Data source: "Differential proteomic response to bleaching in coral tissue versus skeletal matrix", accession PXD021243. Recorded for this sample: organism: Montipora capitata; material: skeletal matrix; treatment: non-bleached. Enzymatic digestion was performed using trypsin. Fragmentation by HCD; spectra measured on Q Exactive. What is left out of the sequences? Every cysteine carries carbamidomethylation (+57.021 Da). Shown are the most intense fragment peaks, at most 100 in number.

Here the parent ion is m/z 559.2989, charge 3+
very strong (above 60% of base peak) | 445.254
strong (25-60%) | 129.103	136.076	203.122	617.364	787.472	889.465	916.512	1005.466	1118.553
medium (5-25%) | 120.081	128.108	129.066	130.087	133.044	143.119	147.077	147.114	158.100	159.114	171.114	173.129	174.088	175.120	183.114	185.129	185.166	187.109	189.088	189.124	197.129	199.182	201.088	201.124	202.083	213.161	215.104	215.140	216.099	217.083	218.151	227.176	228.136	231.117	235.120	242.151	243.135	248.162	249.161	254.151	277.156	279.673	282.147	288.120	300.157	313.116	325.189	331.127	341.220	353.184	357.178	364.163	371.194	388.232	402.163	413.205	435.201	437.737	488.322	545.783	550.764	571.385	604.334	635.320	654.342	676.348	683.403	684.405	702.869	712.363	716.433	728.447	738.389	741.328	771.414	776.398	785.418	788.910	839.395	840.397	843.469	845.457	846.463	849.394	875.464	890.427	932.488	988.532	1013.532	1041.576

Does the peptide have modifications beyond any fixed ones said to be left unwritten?
No modification to report.

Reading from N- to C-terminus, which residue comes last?
The residue is arginine (R).

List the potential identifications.
VTAPHEPTDGIIGVNR, very strong

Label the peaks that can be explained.
- 445.254: y4
- 1005.466: b10
- 1118.553: b11
- 1041.576: y10
- 175.120: y1
- 173.129: a2
- 201.124: b2
- 635.320: b6
- 183.114: b2-H2O
- 702.869: y13^2
- 279.673: y5^2
- 654.342: y12^2
- 388.232: y3
- 254.151: b3-H2O
- 728.447: y7
- 738.389: y14^2
- 843.469: y8
- 341.220: int(GIIG)
- 788.910: y15^2
- 364.163: int(PHE)
- 435.201: int(APHE)

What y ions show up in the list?
y1, y3, y4, y5, y7, y8, y10, y12, y13, y14 and y15.

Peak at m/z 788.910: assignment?
The identity of the m/z 788.910 peak is y15^2: the last 15 residues (TAPHEPTDGIIGVNR), charge 2+.